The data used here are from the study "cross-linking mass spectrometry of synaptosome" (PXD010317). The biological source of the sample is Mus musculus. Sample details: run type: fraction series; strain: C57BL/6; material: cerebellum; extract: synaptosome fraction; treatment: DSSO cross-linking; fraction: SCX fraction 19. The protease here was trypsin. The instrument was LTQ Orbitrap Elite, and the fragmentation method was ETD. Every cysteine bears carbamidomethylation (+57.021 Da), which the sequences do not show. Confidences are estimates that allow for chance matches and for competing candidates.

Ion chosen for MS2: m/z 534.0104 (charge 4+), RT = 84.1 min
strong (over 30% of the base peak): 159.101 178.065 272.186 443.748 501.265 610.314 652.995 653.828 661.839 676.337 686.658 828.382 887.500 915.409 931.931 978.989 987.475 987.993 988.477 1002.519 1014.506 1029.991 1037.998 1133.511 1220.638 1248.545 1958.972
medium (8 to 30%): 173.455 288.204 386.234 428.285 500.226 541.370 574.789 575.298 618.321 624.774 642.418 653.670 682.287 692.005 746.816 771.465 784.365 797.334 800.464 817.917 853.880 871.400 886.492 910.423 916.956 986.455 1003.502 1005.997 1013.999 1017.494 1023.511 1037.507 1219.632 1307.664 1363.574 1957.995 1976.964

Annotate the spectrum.
288.204 [y2 +LR], 159.101 [z1 +R], 272.186 [z2 +L], 428.285 [z3 +R], 541.370 [z4 +L], 642.418 [z5 +T], 771.465 [z6 +E], 386.234 [z6²⁺], 886.492 [z7 +D], 443.748 [z7²⁺], 501.265 [z8²⁺ +D], 574.789 [z9²⁺ +F], 1219.632 [z10 +A], 610.314 [z10²⁺], 653.828 [z11²⁺ +S], 817.917 [z14²⁺ +RGD], 978.989 [z18²⁺], 652.995 [z18³⁺], 178.065 [c1 +C], 500.226 [c5], 828.382 [c8 +RGD], 915.409 [c9 +S], 986.455 [c10 +A], 1133.511 [c11 +F], 1248.545 [c12 +D], 624.774 [c12²⁺], 1363.574 [c13 +D], 682.287 [c13²⁺], 746.816 [c14²⁺ +E], 797.334 [c15²⁺ +T], 853.880 [c16²⁺ +L], 931.931 [c17²⁺ +R], 988.477 [c18²⁺ +L], 887.500 [z7+H], 1002.519 [z8+H], 1220.638 [z10+H], 1307.664 [z11+H]

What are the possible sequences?
CAPGPRGDSAFDDETLRLR - very high, 99%

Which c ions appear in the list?
c1, c5, c8, c9, c10, c11, c12, c13, c14, c15, c16, c17 and c18.

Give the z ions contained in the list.
z1, z2, z3, z4, z5, z6, z7, z8, z9, z10, z11, z14 and z18.

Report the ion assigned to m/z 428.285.
At m/z 428.285 the ion is z3, which denotes the last 3 residues (RLR), charge 1+.